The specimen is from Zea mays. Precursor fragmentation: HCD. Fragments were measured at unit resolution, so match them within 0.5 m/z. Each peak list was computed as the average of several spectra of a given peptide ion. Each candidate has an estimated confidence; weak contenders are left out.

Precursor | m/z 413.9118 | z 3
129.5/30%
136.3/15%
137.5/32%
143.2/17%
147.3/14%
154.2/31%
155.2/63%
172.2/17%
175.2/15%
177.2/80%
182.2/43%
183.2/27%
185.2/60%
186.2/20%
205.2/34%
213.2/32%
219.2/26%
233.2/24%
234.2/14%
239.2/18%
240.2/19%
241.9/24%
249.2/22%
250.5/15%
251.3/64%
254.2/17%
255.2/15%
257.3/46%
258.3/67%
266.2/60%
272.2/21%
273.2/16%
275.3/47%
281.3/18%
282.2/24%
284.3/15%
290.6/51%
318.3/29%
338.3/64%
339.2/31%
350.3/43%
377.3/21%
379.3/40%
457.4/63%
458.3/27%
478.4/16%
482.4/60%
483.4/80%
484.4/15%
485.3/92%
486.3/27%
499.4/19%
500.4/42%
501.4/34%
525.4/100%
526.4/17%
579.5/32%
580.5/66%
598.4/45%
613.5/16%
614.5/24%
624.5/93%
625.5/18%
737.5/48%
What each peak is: 147.3 [y1], 275.3 [y2], 525.4 [y4], 624.5 [y5], 737.5 [y6], 483.4 [b9++], 257.3 [y2-H2O], 281.3 [b3-H2O], 282.2 [b3-NH3], 172.2 [a2], 526.4 [y4 isotope], 625.5 [y5 isotope]
Ranking:
1. QAVGFLVLHQK 0.50
2. QAVGFLVIHQK 0.50